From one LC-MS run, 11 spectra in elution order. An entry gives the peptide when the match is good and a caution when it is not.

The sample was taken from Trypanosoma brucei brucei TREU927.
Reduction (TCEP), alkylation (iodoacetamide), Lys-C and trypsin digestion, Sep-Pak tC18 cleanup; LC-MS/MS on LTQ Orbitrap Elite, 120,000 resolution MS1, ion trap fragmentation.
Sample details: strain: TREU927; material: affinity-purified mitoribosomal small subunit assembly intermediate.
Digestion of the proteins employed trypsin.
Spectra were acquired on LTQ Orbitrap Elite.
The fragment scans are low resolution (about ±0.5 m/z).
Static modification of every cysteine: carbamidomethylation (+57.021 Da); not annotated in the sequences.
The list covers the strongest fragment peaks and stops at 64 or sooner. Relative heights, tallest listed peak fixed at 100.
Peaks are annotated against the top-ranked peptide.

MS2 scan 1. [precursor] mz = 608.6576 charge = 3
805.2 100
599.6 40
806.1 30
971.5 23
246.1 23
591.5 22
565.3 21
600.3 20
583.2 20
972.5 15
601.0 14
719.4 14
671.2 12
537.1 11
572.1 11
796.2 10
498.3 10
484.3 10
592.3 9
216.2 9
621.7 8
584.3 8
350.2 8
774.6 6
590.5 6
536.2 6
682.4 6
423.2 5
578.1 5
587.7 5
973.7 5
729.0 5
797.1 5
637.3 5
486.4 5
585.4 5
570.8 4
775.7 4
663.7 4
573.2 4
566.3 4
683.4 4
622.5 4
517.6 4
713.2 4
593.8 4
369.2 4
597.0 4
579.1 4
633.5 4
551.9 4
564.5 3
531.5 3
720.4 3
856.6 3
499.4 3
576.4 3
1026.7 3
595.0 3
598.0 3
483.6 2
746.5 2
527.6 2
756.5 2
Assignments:
369.2: y3 +GHR
484.3: y4 +N[Deamidated]
583.2: y5 +V
682.4: y6 +V
756.5: y14 2+
805.2: y15 2+ +P
537.1: y15 3+
216.2: b2 +SK
572.1: b11 2+
621.7: b12 2+ +V
671.2: b13 2+ +V
565.3: y5-H2O
719.4: b14-H2O 2+
584.3: y5 isotope
Rank 1: SKPSVAKDDTLVVN[Deamidated]GHR - 0.95

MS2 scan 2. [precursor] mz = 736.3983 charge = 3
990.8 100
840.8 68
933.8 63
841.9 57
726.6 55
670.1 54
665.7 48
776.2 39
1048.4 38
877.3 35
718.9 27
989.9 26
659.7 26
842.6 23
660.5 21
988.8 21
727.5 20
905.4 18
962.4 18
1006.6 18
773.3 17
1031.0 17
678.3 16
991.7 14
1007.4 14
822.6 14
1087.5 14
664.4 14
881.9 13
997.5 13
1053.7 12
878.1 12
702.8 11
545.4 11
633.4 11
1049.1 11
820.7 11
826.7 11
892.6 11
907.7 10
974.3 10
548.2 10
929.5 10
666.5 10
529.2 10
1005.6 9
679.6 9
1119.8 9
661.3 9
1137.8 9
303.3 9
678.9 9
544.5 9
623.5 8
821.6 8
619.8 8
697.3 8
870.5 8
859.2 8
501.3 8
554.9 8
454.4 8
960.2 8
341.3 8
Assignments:
545.4: y4
929.5: y7 +CHS
1087.5: y9 +SA
773.3: y14 2+
877.3: y16 2+ +AH
933.8: y17 2+ +L
997.5: y18 2+ +Q
665.7: y18 3+
341.3: b3 +VLQ
1006.6: b10
1119.8: b11 +I
554.9: b16 3+
974.3: b18 2+ +VW
822.6: b16-H2O 2+
1007.4: b10 isotope
Rank 1: VLQLAHASSVISACHSVWLK selected as M+1 - 0.99

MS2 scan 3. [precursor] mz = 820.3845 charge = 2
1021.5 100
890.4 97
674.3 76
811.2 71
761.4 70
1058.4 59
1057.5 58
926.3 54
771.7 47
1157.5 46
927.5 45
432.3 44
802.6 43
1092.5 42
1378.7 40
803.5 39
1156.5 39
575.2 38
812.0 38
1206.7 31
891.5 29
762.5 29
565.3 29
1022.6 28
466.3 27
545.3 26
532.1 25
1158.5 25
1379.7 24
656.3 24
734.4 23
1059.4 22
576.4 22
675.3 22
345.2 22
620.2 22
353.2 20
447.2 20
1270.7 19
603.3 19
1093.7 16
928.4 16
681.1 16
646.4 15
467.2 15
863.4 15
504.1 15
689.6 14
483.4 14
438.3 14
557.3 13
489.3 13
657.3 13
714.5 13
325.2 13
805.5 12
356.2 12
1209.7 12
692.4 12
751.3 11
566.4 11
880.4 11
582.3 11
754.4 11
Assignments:
754.4: y6
926.3: y8 +GD
1057.5: y9 +M
1156.5: y10 +V
483.4: b5
582.3: b6 +V
353.2: b4-NH3
466.3: b5-NH3
565.3: b6-NH3
811.2: prec-H2O 2+
566.4: b6-NH3 isotope
Rank 1: QAGLIVMGDFNDCAK selected as M+1 - 0.80

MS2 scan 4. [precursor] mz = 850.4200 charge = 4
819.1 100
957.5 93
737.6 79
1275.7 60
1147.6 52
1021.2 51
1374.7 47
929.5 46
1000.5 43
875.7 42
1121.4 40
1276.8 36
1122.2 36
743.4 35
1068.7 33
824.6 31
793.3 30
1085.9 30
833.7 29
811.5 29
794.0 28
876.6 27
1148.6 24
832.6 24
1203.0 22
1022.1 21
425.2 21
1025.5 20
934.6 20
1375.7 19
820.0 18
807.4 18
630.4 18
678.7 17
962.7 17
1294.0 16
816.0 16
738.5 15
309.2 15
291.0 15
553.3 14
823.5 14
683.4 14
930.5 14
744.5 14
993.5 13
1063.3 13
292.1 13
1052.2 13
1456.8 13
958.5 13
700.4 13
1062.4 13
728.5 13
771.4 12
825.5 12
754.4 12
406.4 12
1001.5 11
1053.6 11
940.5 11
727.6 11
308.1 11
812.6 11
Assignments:
811.5: y8
406.4: y8 2+
957.5: y16 2+
1085.9: y18 2+ +EQ
1121.4: y19 2+ +A
1203.0: y20 2+ +Y
807.4: b8
993.5: b9 +W
824.6: b14 2+
1294.0: b21 2+
1000.5: b26 3+
553.3: y5-NH3
962.7: b16 2+ or b25 3+
1068.7: b18 2+ or y27 3+
812.6: y8 isotope
Rank 1: GHQVDGNVWYAEQYLYPN[Deamidated]HWQPGSGLRPK selected as M+1 - 0.40; GHQVDGNVWYAEQYLYPNHWQ[Deamidated]PGSGLRPK selected as M+1 - 0.30; GHQVDGNVWYAEQYLYPNHWQPGSGLRPK selected as M+2 - 0.10; GHQVDGNVWYAEQ[Deamidated]YLYPNHWQPGSGLRPK selected as M+1 - 0.05

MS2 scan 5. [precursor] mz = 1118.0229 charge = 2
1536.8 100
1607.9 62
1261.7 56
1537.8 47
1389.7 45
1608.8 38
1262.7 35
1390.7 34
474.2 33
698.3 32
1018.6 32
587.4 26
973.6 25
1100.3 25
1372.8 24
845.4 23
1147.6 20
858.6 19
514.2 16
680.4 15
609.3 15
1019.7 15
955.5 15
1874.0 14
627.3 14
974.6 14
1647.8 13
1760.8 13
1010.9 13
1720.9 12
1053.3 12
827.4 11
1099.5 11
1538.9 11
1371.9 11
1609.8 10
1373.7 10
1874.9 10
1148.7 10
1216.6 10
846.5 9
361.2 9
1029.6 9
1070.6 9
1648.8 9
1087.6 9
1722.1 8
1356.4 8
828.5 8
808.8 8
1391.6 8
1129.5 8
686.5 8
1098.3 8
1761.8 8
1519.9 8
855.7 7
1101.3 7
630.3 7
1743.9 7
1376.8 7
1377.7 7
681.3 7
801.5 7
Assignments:
361.2: y3 +ADR
474.2: y4 +L
587.4: y5 +L
686.5: y6 +V
801.5: y7 +D
858.6: y8 +G
1018.6: y9 +C
1147.6: y10 +E
1261.7: y11 +N
1389.7: y12 +Q
1536.8: y13 +F
1607.9: y14 +A
1720.9: y15 +L
514.2: b5
627.3: b6 +L
698.3: b7 +A
845.4: b8 +F
973.6: b9 +Q
1087.6: b10 +N
1216.6: b11 +E
1376.8: b12 +C
1647.8: b15 +GDV
1760.8: b16 +L
1874.0: b17 +L
1129.5: y10-H2O
1372.8: y12-NH3
1519.9: y13-NH3
609.3: b6-H2O
680.4: b7-H2O
827.4: b8-H2O
955.5: b9-H2O
1070.6: b10-NH3
1743.9: b16-NH3
681.3: b7-H2O isotope
846.5: b8 isotope
974.6: b9 isotope
1019.7: y9 isotope
1148.7: y10 isotope
1262.7: y11 isotope
1373.7: y12-NH3 isotope
1377.7: b12 isotope
1390.7: y12 isotope
1537.8: y13 isotope
1608.8: y14 isotope
1648.8: b15 isotope
1722.1: y15 isotope
1761.8: b16 isotope
1874.9: b17 isotope
Rank 1: SPEEALAFQNECGDVLLADR selected as M+1 - 0.99

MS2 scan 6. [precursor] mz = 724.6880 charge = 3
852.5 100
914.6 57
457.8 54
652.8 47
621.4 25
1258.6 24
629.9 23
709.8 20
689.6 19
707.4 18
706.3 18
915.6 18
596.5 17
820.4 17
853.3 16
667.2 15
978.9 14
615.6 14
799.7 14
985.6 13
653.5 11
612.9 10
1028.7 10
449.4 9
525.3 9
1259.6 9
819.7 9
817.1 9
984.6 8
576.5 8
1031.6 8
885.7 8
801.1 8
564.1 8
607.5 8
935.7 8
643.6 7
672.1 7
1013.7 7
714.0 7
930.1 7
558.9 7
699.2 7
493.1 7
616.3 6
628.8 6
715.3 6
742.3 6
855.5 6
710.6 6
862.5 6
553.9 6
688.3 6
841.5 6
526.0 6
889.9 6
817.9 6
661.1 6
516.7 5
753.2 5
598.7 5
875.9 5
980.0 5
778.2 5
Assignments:
576.5: y5
689.6: y6 +I
914.6: y8 +PQ
457.8: y8 2+
1028.7: y9 +N
652.8: y11 2+ +YL
1031.6: b7
1258.6: b9 +LN
629.9: b9 2+
984.6: y16-H2O 2+
915.6: y8 isotope
1259.6: b9 isotope
Rank 1: WN[Deamidated]HWDQYLNPQITQSIK - 0.70; WNHWDQ[Deamidated]YLNPQITQSIK - 0.15; WNHWDQYLN[Deamidated]PQITQSIK - 0.05

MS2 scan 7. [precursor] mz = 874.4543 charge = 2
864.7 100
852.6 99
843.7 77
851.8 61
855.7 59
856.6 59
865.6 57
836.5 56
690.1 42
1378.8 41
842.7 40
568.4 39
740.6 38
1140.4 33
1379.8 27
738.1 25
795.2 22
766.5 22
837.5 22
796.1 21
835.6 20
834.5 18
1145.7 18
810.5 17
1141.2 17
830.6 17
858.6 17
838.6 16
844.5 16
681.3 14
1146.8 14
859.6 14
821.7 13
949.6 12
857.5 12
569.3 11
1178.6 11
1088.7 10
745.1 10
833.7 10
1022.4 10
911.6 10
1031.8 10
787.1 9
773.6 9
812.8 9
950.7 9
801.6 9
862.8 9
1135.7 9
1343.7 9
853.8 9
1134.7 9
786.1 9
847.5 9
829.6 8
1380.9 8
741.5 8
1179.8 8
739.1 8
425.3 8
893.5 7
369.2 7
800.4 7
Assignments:
836.5: y7
949.6: y8 +L
1134.7: y10 +GQ
1378.8: y12 +PF
690.1: y12 2+
740.6: y13 2+ +T
369.2: b4
911.6: b9
1343.7: b13
893.5: b9-H2O
864.7: prec-H2O 2+
837.5: y7 isotope
950.7: y8 isotope
1379.8: y12 isotope
Rank 1: APVTPFGQLPMFGQTR selected as M+1 - 0.99

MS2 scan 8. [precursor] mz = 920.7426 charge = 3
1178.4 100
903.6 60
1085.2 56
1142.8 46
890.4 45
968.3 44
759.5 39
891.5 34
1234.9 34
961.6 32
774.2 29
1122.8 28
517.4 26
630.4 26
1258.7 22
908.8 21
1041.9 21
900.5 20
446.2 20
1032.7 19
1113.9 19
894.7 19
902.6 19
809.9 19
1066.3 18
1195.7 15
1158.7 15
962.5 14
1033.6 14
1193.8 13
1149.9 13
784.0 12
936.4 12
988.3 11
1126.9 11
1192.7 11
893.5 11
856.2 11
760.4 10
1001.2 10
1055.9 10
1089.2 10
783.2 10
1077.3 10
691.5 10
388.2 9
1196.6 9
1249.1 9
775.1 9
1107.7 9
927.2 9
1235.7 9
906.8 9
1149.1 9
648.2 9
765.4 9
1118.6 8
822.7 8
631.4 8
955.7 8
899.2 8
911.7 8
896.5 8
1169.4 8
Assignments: no ion series assigned
Rank 1: unassigned

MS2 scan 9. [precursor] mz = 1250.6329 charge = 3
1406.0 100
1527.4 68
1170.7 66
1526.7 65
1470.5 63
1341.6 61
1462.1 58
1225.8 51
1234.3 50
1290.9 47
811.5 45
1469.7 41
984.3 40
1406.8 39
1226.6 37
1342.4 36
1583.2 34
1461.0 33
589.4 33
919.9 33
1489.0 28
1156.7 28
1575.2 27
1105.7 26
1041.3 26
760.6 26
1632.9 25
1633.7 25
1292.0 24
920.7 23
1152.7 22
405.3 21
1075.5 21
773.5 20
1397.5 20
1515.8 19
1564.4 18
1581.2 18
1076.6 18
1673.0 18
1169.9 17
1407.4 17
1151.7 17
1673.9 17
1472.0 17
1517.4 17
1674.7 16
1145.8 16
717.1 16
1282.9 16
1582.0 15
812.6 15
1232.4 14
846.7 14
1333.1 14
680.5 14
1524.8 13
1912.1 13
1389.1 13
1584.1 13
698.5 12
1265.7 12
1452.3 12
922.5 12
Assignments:
405.3: y3 +TER
589.4: y5 +AI
773.5: y7 +AI
1075.5: y10 +GNM
717.1: y14 2+
760.6: y15 2+ +S
846.7: y17 2+ +AT
919.9: y18 2+ +F
984.3: y19 2+ +Q
1041.3: y20 2+ +N[Deamidated]
1170.7: y22 2+ +EE
1234.3: y23 2+ +Q
1290.9: y24 2+ +L
1341.6: y25 2+ +T
1406.0: y26 2+ +E
1470.5: y27 2+ +Q
1526.7: y28 2+ +L
1583.2: y29 2+ +L
1632.9: y30 2+ +V
698.5: b7
811.5: b8 +L
1912.1: b17
1524.8: b29 2+
1581.2: b30 2+ +I
680.5: b7-H2O
922.5: b9-NH3
1151.7: b11-H2O
1152.7: b11-NH3
1265.7: b12-NH3
1515.8: b29-H2O 2+
812.6: b8 isotope
1076.6: y10 isotope
Rank 1: LAATEVLLQETLQEEN[Deamidated]QFATSGKGDGNMAIAITER - 0.65; LAATEVLLQETLQEENQ[Deamidated]FATSGKGDGNMAIAITER - 0.20; LAATEVLLQETLQEENQFATSGKGDGN[Deamidated]MAIAITER - 0.05

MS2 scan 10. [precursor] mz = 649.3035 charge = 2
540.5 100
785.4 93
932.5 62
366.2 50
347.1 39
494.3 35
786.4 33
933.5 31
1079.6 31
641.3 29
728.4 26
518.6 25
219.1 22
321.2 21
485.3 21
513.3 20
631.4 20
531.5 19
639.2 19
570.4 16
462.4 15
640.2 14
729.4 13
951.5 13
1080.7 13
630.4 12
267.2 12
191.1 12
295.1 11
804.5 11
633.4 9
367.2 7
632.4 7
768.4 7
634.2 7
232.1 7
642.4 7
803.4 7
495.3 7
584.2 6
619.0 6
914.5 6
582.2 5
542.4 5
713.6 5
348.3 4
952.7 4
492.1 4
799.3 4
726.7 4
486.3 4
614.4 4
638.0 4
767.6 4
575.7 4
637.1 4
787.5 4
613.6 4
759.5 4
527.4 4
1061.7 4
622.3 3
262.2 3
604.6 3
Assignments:
232.1: y2 +GR
347.1: y3 +N[Deamidated]
494.3: y4 +F
641.3: y5 +F
321.2: y5 2+
728.4: y6 +S
785.4: y7 +G
932.5: y8 +F
1079.6: y9 +F
540.5: y9 2+
219.1: b2 +AF
366.2: b3 +F
513.3: b4 +F
570.4: b5 +G
804.5: b7 +SF
951.5: b8 +F
768.4: y7-NH3
914.5: y8-H2O
531.5: y9-H2O 2+
639.2: b6-H2O
191.1: a2
485.3: a4
542.4: a5
367.2: b3 isotope
642.4: y5 isotope
729.4: y6 isotope
786.4: y7 isotope
933.5: y8 isotope
952.7: b8 isotope
1080.7: y9 isotope
Rank 1: AFFFGSFFN[Deamidated]GR - 0.98

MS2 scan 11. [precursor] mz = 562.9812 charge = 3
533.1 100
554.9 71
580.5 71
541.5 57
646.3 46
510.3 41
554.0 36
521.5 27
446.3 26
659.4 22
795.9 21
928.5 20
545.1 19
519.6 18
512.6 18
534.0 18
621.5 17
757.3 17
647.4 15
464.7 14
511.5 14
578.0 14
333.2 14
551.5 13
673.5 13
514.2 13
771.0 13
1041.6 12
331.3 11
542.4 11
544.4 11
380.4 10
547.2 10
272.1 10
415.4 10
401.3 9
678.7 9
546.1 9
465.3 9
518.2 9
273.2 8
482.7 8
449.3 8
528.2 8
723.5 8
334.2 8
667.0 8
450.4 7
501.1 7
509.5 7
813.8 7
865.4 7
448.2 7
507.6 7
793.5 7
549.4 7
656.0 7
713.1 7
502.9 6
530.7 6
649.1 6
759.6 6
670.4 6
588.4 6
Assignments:
331.3: y3 +GVR
446.3: y4 +N[Deamidated]
533.1: y5 +S
646.3: y6 +I
759.6: y7 +L
380.4: y7 2+
580.5: y11 2+
673.5: y12 2+ +W
528.2: b4
415.4: b7 2+ +PGF
928.5: b8 +V
464.7: b8 2+
1041.6: b9 +L
521.5: b9 2+
578.0: b10 2+ +I
621.5: b11 2+ +S
757.3: b14 2+ +N[Deamidated]GV
510.3: b4-H2O
534.0: y5 isotope
647.4: y6 isotope
Rank 1: EIVWPGFVLISN[Deamidated]GVR - 0.98